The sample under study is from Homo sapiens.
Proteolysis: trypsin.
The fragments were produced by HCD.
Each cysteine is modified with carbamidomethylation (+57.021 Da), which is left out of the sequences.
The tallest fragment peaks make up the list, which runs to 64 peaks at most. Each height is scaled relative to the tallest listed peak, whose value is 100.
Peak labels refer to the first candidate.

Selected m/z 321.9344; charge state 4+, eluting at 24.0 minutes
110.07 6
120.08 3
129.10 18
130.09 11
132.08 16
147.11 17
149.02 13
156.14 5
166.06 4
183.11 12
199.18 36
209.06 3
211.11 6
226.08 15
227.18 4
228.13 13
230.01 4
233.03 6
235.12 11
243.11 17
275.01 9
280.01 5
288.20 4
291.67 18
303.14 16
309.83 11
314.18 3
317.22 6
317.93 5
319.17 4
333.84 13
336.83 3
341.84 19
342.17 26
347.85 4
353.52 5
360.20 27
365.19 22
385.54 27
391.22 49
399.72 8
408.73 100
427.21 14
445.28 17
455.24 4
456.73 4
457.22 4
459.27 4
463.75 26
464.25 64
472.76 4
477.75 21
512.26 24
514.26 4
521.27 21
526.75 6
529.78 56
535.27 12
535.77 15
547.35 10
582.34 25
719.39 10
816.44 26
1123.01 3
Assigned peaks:
imm. H: 110.07
y1-H2O: 129.10
y1-NH3: 130.09
y1: 147.11
a2: 199.18
b2: 227.18
internal-LN: 228.13
internal-PH: 235.12
internal-NQ: 243.11
y6(2+): 291.67
y3: 317.22
y10(3+): 353.52
y7(2+): 360.20
y11(3+): 391.22
y8(2+): 408.73
y5: 445.28
y9-NH3(2+): 464.25
y9(2+): 472.76
y10-NH3(2+): 521.27
y10(2+): 529.78
y6: 582.34
y7: 719.39
y8: 816.44
Peptide matches:
- LLNQPHHGAGIK [confident, 99%]
Monoisotopic mass: 1283.7099 Da | Taxon: Homo sapiens | Observed mass: 1283.708 Da | Residues the ladder does not order: G8-A9, G10-I11